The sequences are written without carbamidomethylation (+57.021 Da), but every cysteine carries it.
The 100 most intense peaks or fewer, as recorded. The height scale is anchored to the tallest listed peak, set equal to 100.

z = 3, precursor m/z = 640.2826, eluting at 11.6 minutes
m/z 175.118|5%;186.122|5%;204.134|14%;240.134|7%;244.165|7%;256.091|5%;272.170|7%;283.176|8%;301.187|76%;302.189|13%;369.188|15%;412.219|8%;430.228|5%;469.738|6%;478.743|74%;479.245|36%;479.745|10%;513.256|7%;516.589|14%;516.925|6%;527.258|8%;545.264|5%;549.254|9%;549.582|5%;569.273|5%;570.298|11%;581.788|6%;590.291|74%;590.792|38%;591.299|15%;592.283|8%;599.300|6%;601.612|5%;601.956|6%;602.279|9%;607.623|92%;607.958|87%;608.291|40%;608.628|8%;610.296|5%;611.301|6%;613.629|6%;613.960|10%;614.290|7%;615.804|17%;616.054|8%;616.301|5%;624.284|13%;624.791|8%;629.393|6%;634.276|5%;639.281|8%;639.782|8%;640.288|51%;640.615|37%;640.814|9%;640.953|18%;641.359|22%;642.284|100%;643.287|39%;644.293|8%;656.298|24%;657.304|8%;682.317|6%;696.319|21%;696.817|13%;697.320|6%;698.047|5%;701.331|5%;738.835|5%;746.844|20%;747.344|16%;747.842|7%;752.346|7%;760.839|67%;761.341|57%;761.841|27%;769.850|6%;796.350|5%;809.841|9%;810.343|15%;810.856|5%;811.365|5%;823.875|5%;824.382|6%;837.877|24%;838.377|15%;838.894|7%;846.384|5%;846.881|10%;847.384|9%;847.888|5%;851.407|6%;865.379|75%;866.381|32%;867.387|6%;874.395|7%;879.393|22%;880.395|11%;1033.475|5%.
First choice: GSEPRDPGS(ph)PRGSEEPGK
Chance of being right: 98%
PTMs: phosphorylation on S9
Chemical formula: C74H120N25O33P
Share of listed intensity explained: 69%
Cleavages seen: 7 of 17
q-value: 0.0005
Identified fragments: 204.134 is y2 | 301.187 is y3 | 430.228 is y4 | 478.743 is y9^2 | 527.258 is b5 | 642.284 is b6 | 796.350 is b8 | 809.841 is b15^2 | 186.122 is y2-H2O | 283.176 is y3-H2O | 412.219 is y4-H2O | 469.738 is y9-H2O^2 | 513.256 is y10-H3PO4^2 | 590.291 is y12-H3PO4^2 | 838.894 is y16-H3PO4^2 | 256.091 is b3-H2O | 865.379 is b9-H3PO4 | 696.319 is b14-H3PO4^2 | 760.839 is b15-H3PO4^2 | 837.877 is b17-H3PO4^2 | 614.290 is a6 | 607.623 is prec-H3PO4^3 | 634.276 is prec-H2O^3 | 369.188 is int(PRD) | 656.298 is int(PRGSEE) | 302.189 is y3 13C | 479.245 is y9^2 13C | 479.745 is y9^2 13C2 | 590.792 is y12-H3PO4^2 13C | 591.299 is y12-H3PO4^2 13C2 | 607.958 is prec-H3PO4^3 13C | 608.291 is prec-H3PO4^3 13C2 | 608.628 is prec-H3PO4^3 13C3 | 643.287 is b6 13C | 644.293 is b6 13C2 | 657.304 is int(PRGSEE) 13C | 696.817 is b14-H3PO4^2 13C | 697.320 is b14-H3PO4^2 13C2 | 761.341 is b15-H3PO4^2 13C | 761.841 is b15-H3PO4^2 13C2 | 810.343 is b15^2 13C | 838.377 is b17-H3PO4^2 13C | 866.381 is b9-H3PO4 13C | 867.387 is b9-H3PO4 13C2

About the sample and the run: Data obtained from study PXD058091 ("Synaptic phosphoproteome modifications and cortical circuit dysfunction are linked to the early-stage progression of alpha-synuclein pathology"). The sample is from Mus musculus. Conditions of this sample: strain: C57; material: sensorimotor cortex homogenate; treatment: monomeric alpha-synuclein (control); time: 3 months post-injection; extract: phosphopeptide enrichment (PolyMAC). Proteolysis was carried out with trypsin. The spectra come from Orbitrap Fusion Lumos, and fragmentation was by HCD.